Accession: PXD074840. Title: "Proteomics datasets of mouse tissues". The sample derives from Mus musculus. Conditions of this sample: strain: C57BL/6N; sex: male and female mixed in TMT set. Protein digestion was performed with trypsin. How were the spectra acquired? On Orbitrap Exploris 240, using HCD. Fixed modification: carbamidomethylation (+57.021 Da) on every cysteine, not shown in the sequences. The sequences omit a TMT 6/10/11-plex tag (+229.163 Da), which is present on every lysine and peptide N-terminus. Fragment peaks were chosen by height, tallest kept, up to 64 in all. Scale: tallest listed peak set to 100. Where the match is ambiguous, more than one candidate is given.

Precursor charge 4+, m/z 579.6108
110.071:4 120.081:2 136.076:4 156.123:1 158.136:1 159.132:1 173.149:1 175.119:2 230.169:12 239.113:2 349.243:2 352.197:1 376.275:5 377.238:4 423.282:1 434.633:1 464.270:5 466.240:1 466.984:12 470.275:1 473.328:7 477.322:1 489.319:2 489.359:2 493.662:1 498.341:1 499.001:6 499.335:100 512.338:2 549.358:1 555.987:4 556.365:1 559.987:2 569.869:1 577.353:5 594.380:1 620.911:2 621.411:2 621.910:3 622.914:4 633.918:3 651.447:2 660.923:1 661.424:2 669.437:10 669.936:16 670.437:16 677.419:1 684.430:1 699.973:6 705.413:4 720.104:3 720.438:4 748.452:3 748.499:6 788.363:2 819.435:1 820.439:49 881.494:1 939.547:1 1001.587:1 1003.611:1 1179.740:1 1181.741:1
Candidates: {"FSLQDPPNKKPK": "very high"}
Precursor error: -1.9 ppm
Intensity explained: 64%
Bonds covered: 9 of 11
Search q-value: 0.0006
From protein: UDP-glucose 6-dehydrogenase (Ugdh, O70475)
Species: Mus musculus
Precursor neutral mass: 2314.414 Da
Residues whose order the peaks leave open: N8-K10
Interpreted peaks:
y1	376.275
y2	473.328
y5++	651.447
y5+++	434.633
y6++	699.973
y6+++	466.984
y7++	748.499
y7+++	499.335
b1	377.238
b2	464.270
b3	577.353
b4	705.413
b5	820.439
a1	349.243
a3	549.358
a4	677.419
imm. F	120.081
whole tag	230.169